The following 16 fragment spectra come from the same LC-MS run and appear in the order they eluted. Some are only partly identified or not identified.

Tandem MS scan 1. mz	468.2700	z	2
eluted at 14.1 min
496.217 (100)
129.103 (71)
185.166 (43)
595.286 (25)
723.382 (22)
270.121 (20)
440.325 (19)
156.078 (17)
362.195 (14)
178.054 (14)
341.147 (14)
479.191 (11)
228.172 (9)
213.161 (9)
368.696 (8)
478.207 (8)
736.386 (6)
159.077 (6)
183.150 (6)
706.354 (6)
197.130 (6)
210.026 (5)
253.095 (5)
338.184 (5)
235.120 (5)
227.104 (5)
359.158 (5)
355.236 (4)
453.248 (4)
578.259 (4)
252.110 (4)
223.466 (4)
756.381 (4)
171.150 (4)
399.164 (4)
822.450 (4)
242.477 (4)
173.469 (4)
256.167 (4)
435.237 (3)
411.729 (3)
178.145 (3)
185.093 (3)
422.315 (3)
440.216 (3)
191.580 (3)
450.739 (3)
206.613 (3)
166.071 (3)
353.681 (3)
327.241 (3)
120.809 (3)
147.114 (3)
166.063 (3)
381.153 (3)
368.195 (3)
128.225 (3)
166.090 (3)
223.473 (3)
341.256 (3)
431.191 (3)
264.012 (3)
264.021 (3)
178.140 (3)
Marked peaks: [(156.078, "y1"), (185.166, "a2"), (197.130, "VP internal"), (213.161, "b2"), (227.104, "PE internal"), (228.172, "VK internal"), (252.110, "y2-H2O"), (253.095, "y2-NH3"), (270.121, "y2"), (327.241, "VKV internal"), (341.147, "PEN internal"), (341.256, "b3"), (353.681, "y6-NH3++"), (362.195, "y6++"), (381.153, "y3-H2O"), (399.164, "y3"), (411.729, "y7++"), (422.315, "b4-H2O"), (440.216, "VPEN internal"), (440.325, "b4"), (478.207, "y4-H2O"), (479.191, "y4-NH3"), (496.217, "y4"), (578.259, "y5-NH3"), (595.286, "y5"), (706.354, "y6-NH3"), (723.382, "y6"), (822.450, "y7")]
Hits:
- LVKVPENH | confident, 99%
Modified residues: none
Measured neutral mass: 934.525 Da
Specificity: one end was not made by the enzyme

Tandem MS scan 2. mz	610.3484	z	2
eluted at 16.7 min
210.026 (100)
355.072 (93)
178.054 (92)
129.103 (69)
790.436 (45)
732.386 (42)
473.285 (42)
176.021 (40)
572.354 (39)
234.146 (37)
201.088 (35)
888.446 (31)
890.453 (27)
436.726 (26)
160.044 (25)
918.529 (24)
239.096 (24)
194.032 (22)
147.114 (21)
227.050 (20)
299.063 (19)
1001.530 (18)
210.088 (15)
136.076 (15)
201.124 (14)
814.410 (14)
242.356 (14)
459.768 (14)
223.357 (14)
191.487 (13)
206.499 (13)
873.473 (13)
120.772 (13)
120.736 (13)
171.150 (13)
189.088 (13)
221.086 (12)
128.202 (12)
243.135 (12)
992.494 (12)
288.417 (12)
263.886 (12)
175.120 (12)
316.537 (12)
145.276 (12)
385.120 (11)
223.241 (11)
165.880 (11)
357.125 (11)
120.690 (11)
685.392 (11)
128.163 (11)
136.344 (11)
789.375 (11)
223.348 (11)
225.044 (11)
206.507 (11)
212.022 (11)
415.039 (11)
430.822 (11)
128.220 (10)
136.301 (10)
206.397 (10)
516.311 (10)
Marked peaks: [(129.103, "y1-H2O"), (147.114, "y1"), (189.088, "b2"), (234.146, "y2"), (459.768, "y9++"), (516.311, "y10++"), (790.436, "y8"), (873.473, "b9"), (918.529, "y9")]
Hits:
- STIKGDSALISK | probable, 90%
Modified residues: none
Measured neutral mass: 1218.682 Da
Specificity: one end was not made by the enzyme

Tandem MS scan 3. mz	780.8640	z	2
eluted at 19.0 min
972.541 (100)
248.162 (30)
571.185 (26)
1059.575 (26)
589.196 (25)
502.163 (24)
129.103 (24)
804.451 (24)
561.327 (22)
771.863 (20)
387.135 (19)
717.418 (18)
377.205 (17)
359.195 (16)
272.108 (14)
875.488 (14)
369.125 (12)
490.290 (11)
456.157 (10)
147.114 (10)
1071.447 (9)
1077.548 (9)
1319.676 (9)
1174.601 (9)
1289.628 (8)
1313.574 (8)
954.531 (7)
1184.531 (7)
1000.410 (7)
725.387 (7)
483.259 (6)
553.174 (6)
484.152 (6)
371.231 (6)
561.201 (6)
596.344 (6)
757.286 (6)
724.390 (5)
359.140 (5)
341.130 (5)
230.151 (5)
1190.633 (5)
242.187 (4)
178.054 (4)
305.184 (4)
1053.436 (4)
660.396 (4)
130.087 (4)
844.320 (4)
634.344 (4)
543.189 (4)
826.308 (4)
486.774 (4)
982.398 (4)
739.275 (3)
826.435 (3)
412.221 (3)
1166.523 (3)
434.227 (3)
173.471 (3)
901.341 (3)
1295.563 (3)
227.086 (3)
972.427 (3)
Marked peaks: [(129.103, "y1-H2O"), (130.087, "y1-NH3"), (147.114, "y1"), (230.151, "y2-H2O"), (248.162, "y2"), (272.108, "b2"), (359.140, "a3"), (359.195, "y3-H2O"), (369.125, "b3-H2O"), (377.205, "y3"), (387.135, "b3"), (412.221, "PASGV internal"), (483.259, "PASGVA internal"), (484.152, "b4-H2O"), (486.774, "y10++"), (490.290, "y4"), (502.163, "b4"), (561.201, "a5"), (561.327, "y5"), (571.185, "b5-H2O"), (589.196, "b5"), (660.396, "y6"), (717.418, "y7"), (739.275, "b7-H2O"), (757.286, "b7"), (771.863, "parent-H2O++"), (804.451, "y8"), (826.308, "b8-H2O"), (844.320, "b8"), (875.488, "y9"), (901.341, "b9"), (954.531, "y10-H2O"), (972.541, "y10"), (982.398, "b10-H2O"), (1000.410, "b10"), (1053.436, "b11-H2O"), (1059.575, "y11"), (1071.447, "b11"), (1166.523, "b12-H2O"), (1174.601, "y12"), (1184.531, "b12"), (1289.628, "y13"), (1295.563, "b13-H2O"), (1313.574, "b13")]
Hits:
- C(pyrocam)KDDSPASGVAIETK | likely, 75%
Measured neutral mass: 1559.713 Da

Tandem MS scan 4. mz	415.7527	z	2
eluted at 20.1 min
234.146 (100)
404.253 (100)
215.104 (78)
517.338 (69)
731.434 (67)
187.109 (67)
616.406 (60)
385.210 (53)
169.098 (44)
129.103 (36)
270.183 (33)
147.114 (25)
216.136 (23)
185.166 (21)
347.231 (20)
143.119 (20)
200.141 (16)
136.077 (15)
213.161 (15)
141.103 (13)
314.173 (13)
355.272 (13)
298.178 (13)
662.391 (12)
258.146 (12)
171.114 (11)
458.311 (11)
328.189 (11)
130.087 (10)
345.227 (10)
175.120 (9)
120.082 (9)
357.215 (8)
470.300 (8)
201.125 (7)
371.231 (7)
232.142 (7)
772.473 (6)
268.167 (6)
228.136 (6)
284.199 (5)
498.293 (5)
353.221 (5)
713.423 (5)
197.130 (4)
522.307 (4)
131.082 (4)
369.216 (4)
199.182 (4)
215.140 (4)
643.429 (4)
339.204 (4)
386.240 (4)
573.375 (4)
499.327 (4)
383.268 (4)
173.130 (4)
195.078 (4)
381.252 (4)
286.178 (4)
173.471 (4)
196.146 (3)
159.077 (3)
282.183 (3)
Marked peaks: [(129.103, "y1-H2O"), (130.087, "y1-NH3"), (143.119, "IG-CO internal"), (147.114, "y1"), (171.114, "IG internal"), (173.130, "IS-CO internal"), (185.166, "VI-CO internal"), (187.109, "a2"), (201.125, "IS internal"), (213.161, "VI internal"), (215.104, "b2"), (216.136, "y2-H2O"), (234.146, "y2"), (258.146, "GIS internal"), (270.183, "VIG internal"), (284.199, "IGI internal"), (286.178, "a3"), (314.173, "b3"), (328.189, "DVI internal"), (347.231, "y3"), (357.215, "y7-H2O++"), (371.231, "IGIS internal"), (383.268, "VIGI internal"), (385.210, "DVIG internal"), (386.240, "y4-H2O"), (404.253, "y4"), (499.327, "y5-H2O"), (517.338, "y5"), (616.406, "y6"), (713.423, "y7-H2O"), (731.434, "y7")]
Hits:
- VDVIGISK | confident, 99%
Modified residues: none
Measured neutral mass: 829.491 Da
Specificity: one end was not made by the enzyme

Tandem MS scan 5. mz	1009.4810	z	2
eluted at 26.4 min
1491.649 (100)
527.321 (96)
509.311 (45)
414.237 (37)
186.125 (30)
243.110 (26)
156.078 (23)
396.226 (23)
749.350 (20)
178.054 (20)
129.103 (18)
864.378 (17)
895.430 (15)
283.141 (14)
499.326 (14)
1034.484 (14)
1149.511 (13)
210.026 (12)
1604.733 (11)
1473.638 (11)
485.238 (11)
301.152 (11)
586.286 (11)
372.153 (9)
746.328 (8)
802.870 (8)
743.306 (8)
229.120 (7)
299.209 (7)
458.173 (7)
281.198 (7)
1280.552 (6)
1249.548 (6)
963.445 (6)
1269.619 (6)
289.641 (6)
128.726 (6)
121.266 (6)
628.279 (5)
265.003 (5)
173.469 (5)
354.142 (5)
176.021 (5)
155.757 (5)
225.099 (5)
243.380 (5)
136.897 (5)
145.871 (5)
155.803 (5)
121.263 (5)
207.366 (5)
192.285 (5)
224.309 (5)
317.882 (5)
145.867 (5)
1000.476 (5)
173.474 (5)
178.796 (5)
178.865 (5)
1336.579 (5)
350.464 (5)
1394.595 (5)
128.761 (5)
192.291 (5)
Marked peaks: [(156.078, "y1"), (186.125, "GK internal"), (225.099, "y2-H2O"), (229.120, "b2"), (243.110, "y2"), (299.209, "GKL internal"), (301.152, "DGK internal"), (354.142, "y3-H2O"), (372.153, "y3"), (396.226, "b4-H2O"), (414.237, "b4"), (458.173, "PNMD internal"), (485.238, "y4"), (499.326, "a5"), (509.311, "b5-H2O"), (527.321, "b5"), (586.286, "y5"), (628.279, "PNMDAV internal"), (746.328, "y13++"), (749.350, "y6"), (802.870, "y14++"), (864.378, "y7"), (895.430, "y16++"), (963.445, "y8"), (1000.476, "parent-H2O++"), (1034.484, "y9"), (1149.511, "y10"), (1269.619, "b12"), (1280.552, "y11"), (1394.595, "y12"), (1473.638, "y13-H2O"), (1491.649, "y13"), (1604.733, "y14")]
Hits:
- IDGKLPNMDAVDYTLESH | confident, 99%
Modified residues: none
Measured neutral mass: 2016.947 Da
Specificity: one end was not made by the enzyme

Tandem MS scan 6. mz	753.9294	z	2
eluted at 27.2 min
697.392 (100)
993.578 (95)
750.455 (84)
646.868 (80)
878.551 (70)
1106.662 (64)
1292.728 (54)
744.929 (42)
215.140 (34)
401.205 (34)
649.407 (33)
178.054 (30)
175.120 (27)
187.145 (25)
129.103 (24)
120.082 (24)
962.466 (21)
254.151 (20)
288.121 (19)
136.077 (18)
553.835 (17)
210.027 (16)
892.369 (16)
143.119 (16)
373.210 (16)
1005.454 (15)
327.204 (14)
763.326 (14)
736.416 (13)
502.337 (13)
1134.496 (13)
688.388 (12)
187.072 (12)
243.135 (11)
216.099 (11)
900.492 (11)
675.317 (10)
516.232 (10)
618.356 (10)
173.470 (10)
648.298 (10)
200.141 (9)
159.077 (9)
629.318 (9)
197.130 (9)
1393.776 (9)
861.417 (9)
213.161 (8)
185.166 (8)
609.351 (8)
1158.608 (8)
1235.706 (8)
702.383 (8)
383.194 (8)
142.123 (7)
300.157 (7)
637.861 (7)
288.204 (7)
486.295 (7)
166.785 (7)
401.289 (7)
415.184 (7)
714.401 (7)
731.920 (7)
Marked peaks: [(120.082, "Imm-F"), (159.077, "TG internal"), (175.120, "y1"), (187.072, "GE internal"), (187.145, "a2"), (197.130, "b2-H2O"), (215.140, "b2"), (243.135, "EL internal"), (254.151, "b3-H2O"), (288.121, "TGE internal"), (288.204, "y2"), (300.157, "GEL internal"), (373.210, "a4"), (383.194, "b4-H2O"), (401.205, "b4"), (401.289, "y3"), (415.184, "GELD internal"), (502.337, "y4"), (553.835, "y9++"), (609.351, "y10-H2O++"), (618.356, "y10++"), (629.318, "b6"), (637.861, "y11-H2O++"), (646.868, "y11++"), (649.407, "y5"), (688.388, "y12-H2O++"), (697.392, "y12++"), (744.929, "parent-H2O++"), (750.455, "y6"), (878.551, "y7"), (993.578, "y8"), (1106.662, "y9"), (1235.706, "y10"), (1292.728, "y11"), (1393.776, "y12")]
Hits:
- LTGELDKTFTLLR | confident, 99%
Modified residues: none
Measured neutral mass: 1505.844 Da
Specificity: one end was not made by the enzyme

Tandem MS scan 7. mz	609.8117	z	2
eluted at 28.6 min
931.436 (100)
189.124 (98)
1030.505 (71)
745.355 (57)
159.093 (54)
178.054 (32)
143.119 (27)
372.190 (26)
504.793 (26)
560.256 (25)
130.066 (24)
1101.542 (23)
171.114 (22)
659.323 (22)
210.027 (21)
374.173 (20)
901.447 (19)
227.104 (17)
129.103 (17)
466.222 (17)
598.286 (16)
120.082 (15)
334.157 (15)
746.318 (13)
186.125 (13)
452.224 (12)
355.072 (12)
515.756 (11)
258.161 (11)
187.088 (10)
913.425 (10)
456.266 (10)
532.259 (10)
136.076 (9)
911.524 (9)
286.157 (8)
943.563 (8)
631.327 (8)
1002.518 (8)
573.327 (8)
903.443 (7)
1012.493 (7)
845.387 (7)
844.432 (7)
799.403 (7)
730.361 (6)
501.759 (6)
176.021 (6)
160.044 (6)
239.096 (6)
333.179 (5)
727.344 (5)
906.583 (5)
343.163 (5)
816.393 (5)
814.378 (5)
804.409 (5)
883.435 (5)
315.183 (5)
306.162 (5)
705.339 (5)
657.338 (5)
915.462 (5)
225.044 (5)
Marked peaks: [(120.082, "Imm-F"), (159.093, "Imm-W"), (171.114, "y2-H2O"), (186.125, "b2"), (189.124, "y2"), (227.104, "EP internal"), (258.161, "WV-CO internal"), (286.157, "WV internal"), (306.162, "FW-CO internal"), (334.157, "FW internal"), (372.190, "b4"), (374.173, "PEF internal"), (456.266, "y4-H2O"), (466.222, "b8++"), (515.756, "b9++"), (560.256, "PEFW internal"), (598.286, "b6"), (659.323, "PEFWV internal"), (727.344, "b7-H2O"), (730.361, "PEFWVA internal"), (745.355, "b7"), (903.443, "a8"), (913.425, "b8-H2O"), (931.436, "b8"), (1012.493, "b9-H2O"), (1030.505, "b9"), (1101.542, "b10")]
Hits:
- GKGEPEFWVAV | confident, 99%
Modified residues: none
Measured neutral mass: 1217.609 Da
Specificity: one end was not made by the enzyme

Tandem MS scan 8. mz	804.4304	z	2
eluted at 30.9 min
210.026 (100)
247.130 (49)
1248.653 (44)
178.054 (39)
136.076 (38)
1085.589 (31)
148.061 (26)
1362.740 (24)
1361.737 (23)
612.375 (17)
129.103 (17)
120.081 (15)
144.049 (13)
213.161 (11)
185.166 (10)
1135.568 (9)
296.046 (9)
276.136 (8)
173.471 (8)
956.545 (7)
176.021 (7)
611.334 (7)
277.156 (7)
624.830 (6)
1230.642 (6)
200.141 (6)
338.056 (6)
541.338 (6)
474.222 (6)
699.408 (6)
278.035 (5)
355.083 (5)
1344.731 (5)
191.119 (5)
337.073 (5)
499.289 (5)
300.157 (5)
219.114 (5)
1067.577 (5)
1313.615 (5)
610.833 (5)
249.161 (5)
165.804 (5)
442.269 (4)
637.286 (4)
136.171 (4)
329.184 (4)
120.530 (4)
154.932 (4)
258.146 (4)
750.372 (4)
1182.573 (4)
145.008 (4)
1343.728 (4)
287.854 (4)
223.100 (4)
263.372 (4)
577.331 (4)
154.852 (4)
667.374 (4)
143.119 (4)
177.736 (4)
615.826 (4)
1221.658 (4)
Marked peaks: [(136.076, "Imm-Y"), (148.061, "y1"), (185.166, "LV-CO internal"), (200.141, "b2"), (213.161, "LV internal"), (247.130, "y2"), (249.161, "YL-CO internal"), (258.146, "KE internal"), (277.156, "YL internal"), (300.157, "ELG internal"), (329.184, "b3"), (442.269, "b4"), (499.289, "b5"), (612.375, "b6"), (615.826, "b12-H2O++"), (624.830, "b12++"), (699.408, "b7"), (956.545, "b10"), (1067.577, "b11-H2O"), (1085.589, "b11"), (1230.642, "b12-H2O"), (1248.653, "b12"), (1343.728, "b13-H2O"), (1344.731, "b13-H2O isotope"), (1361.737, "b13"), (1362.740, "b13 isotope")]
Hits:
- AKELGLSSGLEYLVE | confident, 98%
Modified residues: none
Measured neutral mass: 1606.846 Da
Specificity: one end was not made by the enzyme

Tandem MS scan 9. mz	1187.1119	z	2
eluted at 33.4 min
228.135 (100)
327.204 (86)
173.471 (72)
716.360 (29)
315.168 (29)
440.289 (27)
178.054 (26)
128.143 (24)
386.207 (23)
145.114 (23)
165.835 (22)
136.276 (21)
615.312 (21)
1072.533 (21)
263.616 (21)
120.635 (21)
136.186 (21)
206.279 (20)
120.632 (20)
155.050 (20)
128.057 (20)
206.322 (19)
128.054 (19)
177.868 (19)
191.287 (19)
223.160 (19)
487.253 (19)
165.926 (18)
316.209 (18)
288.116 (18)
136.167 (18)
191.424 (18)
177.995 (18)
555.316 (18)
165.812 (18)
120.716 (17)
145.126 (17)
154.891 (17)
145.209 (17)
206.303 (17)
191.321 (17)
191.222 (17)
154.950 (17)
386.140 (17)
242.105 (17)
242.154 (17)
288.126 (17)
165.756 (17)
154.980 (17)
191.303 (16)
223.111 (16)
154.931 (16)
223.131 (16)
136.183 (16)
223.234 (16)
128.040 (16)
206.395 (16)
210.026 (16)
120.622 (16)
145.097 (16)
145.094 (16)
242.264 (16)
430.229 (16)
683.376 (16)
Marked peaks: [(228.135, "b2"), (327.204, "b3"), (440.289, "b4"), (555.316, "b5"), (683.376, "b6")]
Hits:
- VQVIDQDSATGDALTGATASNIIL | possible, 45%
Measured neutral mass: 2372.209 Da

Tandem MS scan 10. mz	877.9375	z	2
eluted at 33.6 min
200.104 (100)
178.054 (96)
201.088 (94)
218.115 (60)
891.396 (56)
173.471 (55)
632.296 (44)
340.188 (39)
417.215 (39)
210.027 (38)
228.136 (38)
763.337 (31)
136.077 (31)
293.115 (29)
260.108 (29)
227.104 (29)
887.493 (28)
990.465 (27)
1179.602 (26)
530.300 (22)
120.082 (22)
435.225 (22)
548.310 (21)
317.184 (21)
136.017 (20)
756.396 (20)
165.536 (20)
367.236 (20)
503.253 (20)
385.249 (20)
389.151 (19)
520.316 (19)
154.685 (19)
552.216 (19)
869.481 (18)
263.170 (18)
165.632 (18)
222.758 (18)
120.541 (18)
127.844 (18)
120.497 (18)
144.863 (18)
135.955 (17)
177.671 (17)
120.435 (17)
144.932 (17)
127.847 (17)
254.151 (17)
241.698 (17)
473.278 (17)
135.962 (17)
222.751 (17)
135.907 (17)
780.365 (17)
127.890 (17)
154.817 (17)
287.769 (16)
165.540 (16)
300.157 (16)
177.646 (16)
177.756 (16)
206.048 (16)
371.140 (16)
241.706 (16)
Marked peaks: [(136.077, "Imm-Y"), (200.104, "y2-H2O"), (201.088, "y2-NH3"), (218.115, "y2"), (300.157, "y3-NH3"), (317.184, "y3"), (340.188, "PEI internal"), (367.236, "b4-H2O"), (371.140, "EMQ-H2O internal"), (385.249, "b4"), (389.151, "EMQ internal"), (435.225, "GITY internal"), (503.253, "YPEI internal"), (520.316, "a5"), (530.300, "b5-H2O"), (548.310, "b5"), (552.216, "YEMQ internal"), (632.296, "PEIYE internal"), (756.396, "b7-H2O"), (763.337, "PEIYEM internal"), (869.481, "b8-H2O"), (887.493, "b8"), (1179.602, "b10")]
Hits:
- LGITYPEIYEMQVQA | probable, 90%
Modified residues: none
Measured neutral mass: 1753.860 Da
Specificity: one end was not made by the enzyme

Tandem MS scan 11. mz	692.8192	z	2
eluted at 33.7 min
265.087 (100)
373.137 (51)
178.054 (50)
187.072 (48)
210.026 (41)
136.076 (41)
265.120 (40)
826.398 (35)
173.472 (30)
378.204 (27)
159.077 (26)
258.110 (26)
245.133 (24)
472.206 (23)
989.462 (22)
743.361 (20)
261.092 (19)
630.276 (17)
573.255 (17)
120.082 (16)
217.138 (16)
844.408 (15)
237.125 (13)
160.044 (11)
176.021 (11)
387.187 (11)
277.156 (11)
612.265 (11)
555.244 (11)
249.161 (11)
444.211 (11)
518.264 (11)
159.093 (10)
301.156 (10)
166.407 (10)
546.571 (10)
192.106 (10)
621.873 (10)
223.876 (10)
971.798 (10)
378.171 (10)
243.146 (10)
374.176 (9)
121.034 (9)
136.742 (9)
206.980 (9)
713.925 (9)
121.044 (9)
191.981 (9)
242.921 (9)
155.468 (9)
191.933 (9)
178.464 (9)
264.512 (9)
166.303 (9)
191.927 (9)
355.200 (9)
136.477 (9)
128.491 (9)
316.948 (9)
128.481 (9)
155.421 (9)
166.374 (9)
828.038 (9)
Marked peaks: [(136.076, "Imm-Y"), (159.077, "a2"), (187.072, "b2"), (217.138, "IM-CO internal"), (237.125, "TY-CO internal"), (245.133, "IM internal"), (249.161, "YI-CO internal"), (258.110, "b3"), (265.087, "y2"), (265.120, "TY internal"), (277.156, "YI internal"), (373.137, "b4"), (378.171, "y3"), (378.204, "ITY internal"), (387.187, "ADVT internal"), (444.211, "a5"), (472.206, "b5"), (555.244, "b6-H2O"), (573.255, "b6"), (612.265, "b7-H2O"), (630.276, "b7"), (743.361, "b8"), (826.398, "b9-H2O"), (844.408, "b9"), (989.462, "b10-H2O")]
Hits:
- DAADVTGITYIMD | confident, 99%
Modified residues: none
Measured neutral mass: 1383.624 Da
Specificity: one end was not made by the enzyme

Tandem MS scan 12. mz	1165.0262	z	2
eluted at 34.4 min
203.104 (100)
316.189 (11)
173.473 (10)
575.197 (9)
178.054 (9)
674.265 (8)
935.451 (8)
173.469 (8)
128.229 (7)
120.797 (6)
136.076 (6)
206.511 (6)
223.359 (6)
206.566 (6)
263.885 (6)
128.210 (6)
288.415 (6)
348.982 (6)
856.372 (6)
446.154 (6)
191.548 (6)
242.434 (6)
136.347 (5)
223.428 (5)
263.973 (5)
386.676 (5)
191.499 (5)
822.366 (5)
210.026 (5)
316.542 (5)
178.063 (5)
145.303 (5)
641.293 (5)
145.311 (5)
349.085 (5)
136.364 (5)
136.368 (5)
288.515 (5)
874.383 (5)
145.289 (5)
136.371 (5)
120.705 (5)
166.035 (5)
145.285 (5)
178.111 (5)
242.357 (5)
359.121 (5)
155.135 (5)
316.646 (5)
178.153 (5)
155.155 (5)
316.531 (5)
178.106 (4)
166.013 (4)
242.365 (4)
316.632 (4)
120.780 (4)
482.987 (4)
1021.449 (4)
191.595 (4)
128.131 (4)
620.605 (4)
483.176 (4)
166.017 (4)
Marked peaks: [(136.076, "Imm-Y"), (203.104, "y2"), (316.189, "y3"), (359.121, "NDE internal"), (446.154, "b4"), (575.197, "b5"), (674.265, "b6"), (856.372, "b8-H2O"), (874.383, "b8"), (1021.449, "b9")]
Hits:
- DTNDEVSLFGNPTSNTSAYLPS | probable, 90%
Modified residues: none
Measured neutral mass: 2328.038 Da
Specificity: one end was not made by the enzyme

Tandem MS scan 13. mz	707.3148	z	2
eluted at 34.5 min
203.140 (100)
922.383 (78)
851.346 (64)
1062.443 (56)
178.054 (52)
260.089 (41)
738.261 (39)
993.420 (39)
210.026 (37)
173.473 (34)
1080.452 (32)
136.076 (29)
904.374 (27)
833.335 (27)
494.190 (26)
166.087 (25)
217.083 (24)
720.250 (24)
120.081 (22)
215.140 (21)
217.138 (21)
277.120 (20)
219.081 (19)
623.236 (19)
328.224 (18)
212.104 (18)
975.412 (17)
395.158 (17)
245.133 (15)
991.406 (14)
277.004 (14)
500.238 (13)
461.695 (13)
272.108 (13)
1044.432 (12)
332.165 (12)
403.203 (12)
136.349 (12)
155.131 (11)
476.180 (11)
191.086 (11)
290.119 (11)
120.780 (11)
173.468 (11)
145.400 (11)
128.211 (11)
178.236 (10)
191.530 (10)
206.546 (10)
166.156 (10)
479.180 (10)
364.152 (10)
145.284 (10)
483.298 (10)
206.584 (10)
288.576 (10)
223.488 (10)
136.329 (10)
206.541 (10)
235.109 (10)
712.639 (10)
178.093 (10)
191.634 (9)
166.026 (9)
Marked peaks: [(136.076, "Imm-Y"), (191.086, "SM-CO internal"), (203.140, "y2"), (217.138, "ML-CO internal"), (219.081, "SM internal"), (235.109, "YA internal"), (245.133, "ML internal"), (260.089, "b3"), (272.108, "ASM-H2O internal"), (290.119, "ASM internal"), (332.165, "SML internal"), (364.152, "YAE internal"), (403.203, "y4-H2O"), (476.180, "b5-H2O"), (479.180, "DYAE internal"), (494.190, "b5"), (623.236, "b6"), (720.250, "b7-H2O"), (738.261, "b7"), (833.335, "b8-H2O"), (851.346, "b8"), (904.374, "b9-H2O"), (922.383, "b9"), (975.412, "b10-H2O"), (993.420, "b10"), (1062.443, "b11-H2O"), (1080.452, "b11")]
Hits:
- SGDYAEDLAASMLA | confident, 99%
Modified residues: none
Measured neutral mass: 1412.615 Da
Specificity: one end was not made by the enzyme

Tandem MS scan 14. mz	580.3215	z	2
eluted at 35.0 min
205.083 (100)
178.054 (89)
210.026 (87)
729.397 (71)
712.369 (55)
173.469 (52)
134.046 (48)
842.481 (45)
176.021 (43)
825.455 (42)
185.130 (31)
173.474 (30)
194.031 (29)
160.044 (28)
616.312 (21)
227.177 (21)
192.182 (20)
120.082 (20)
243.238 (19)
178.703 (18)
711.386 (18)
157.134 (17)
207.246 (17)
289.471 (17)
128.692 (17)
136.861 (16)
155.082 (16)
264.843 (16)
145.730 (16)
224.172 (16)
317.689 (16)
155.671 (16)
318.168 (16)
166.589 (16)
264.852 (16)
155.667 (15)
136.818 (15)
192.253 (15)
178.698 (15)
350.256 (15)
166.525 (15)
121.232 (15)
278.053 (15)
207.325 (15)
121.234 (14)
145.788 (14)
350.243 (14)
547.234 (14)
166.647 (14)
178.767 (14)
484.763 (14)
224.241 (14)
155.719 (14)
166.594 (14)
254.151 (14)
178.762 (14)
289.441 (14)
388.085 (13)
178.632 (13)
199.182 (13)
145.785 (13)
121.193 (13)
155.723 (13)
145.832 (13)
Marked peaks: [(120.082, "Imm-F"), (134.046, "y1"), (155.082, "b2"), (205.083, "y2"), (254.151, "b3"), (318.168, "y3"), (616.312, "b6"), (711.386, "b7-H2O"), (712.369, "b7-NH3"), (729.397, "b7"), (825.455, "b8-NH3"), (842.481, "b8")]
Hits:
- GPVFTNILLAD | confident, 99%
Modified residues: none
Measured neutral mass: 1158.628 Da
Specificity: one end was not made by the enzyme

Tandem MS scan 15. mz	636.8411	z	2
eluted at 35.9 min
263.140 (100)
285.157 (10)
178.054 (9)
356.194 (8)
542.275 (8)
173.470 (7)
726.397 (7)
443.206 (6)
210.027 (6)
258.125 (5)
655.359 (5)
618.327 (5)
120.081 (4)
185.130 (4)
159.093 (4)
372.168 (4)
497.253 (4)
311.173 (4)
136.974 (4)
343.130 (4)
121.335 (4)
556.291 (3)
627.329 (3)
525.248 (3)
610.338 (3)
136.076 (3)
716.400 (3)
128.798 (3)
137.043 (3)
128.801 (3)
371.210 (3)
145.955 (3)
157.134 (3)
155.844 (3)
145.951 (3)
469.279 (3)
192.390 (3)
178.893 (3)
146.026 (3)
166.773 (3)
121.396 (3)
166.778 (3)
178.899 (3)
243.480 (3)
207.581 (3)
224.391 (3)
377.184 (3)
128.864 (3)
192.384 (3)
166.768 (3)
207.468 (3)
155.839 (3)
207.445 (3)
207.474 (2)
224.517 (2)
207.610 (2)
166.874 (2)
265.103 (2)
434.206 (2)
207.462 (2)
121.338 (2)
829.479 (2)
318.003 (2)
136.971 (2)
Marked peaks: [(120.081, "Imm-F"), (157.134, "AI-CO internal"), (159.093, "Imm-W"), (185.130, "AI internal"), (258.125, "WA internal"), (263.140, "y2"), (285.157, "b3"), (356.194, "AIGN internal"), (371.210, "WAI internal"), (372.168, "GQW internal"), (377.184, "y3"), (434.206, "y4"), (443.206, "GQWA internal"), (525.248, "b5-NH3"), (542.275, "b5"), (618.327, "y6"), (655.359, "b6"), (726.397, "b7")]
Hits:
- VGQWAIAIGNPF | confident, 98%
Modified residues: none
Measured neutral mass: 1271.668 Da
Specificity: one end was not made by the enzyme

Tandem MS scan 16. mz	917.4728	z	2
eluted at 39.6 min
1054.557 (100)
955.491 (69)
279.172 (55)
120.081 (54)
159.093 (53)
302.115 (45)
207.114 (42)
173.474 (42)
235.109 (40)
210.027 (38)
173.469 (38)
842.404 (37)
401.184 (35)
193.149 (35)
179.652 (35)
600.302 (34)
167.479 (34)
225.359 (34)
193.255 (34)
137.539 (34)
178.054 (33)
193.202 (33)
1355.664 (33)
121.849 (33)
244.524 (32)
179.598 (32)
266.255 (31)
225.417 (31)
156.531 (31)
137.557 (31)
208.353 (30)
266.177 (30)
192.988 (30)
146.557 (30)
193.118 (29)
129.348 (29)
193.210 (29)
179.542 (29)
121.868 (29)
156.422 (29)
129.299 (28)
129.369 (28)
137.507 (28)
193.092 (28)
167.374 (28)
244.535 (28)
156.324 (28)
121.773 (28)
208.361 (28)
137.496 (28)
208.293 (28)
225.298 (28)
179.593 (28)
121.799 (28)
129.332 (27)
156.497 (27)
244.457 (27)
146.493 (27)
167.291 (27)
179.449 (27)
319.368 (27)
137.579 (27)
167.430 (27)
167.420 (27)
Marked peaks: [(120.081, "Imm-F"), (159.093, "Imm-W"), (279.172, "y2"), (401.184, "VWD internal"), (600.302, "b6"), (842.404, "b8"), (955.491, "b9"), (1054.557, "b10"), (1355.664, "b12")]
Hits:
- ADADKVNQIVWDLSFL | probable, 90%
Modified residues: none
Measured neutral mass: 1832.931 Da
Specificity: one end was not made by the enzyme

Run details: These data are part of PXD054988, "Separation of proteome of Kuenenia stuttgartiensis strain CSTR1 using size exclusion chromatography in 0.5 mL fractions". Organism(s): Candidatus Kuenenia stuttgartensis. Sample details: run type: fraction series; strain: CSTR1; material: cell extract; extract: size exclusion fraction F3 (0.5 mL); fraction: F3. Protease for the digest: trypsin. Mass spectrometer: Orbitrap Fusion. Fragmentation method: HCD.